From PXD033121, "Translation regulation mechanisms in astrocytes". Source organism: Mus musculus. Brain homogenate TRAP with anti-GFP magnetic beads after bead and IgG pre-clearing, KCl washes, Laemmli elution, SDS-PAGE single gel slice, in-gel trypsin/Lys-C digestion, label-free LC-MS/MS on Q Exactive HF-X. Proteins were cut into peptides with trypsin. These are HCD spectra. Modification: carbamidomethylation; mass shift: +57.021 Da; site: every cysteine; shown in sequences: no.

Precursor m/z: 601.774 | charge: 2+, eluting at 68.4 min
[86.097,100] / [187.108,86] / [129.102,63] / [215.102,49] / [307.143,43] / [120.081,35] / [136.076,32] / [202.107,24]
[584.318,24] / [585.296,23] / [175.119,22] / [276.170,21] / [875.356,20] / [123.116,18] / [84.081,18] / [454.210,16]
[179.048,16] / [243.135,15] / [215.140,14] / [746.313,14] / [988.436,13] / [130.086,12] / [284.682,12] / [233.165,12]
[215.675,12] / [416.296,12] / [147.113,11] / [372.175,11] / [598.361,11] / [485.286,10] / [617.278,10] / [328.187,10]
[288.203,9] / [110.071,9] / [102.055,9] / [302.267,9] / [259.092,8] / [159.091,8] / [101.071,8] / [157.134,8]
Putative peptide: DVIEEYFKC, confident
Modifications: only the fixed ones
Elemental formula: C54H79N11O18S
Calculated monoisotopic mass: 1201.5325 Da
Explained intensity: 63%
Protein: Small ribosomal subunit protein eS12 (Rps12, P63323)
Protein's organism: Mus musculus
Precursor neutral mass: 1201.533 Da
Cleavage: one end was not made by the enzyme
Order not shown by the fragments: D1-V2
Interpreted peaks:
* 179.048 = y1 +C
* 307.143 = y2 +K
* 454.210 = y3 +F
* 617.278 = y4 +Y
* 746.313 = y5 +E
* 875.356 = y6 +E
* 988.436 = y7 +I
* 215.102 = b2 +DV
* 328.187 = b3 +I
* 187.108 = a2
* 215.140 = internal-IE-CO
* 243.135 = internal-IE
* 259.092 = internal-EE
* 276.170 = internal-FK
* 372.175 = internal-IEE
* 84.081 = immonium K-NH3
* 86.097 = immonium L/I
* 102.055 = immonium E
* 120.081 = immonium F
* 136.076 = immonium Y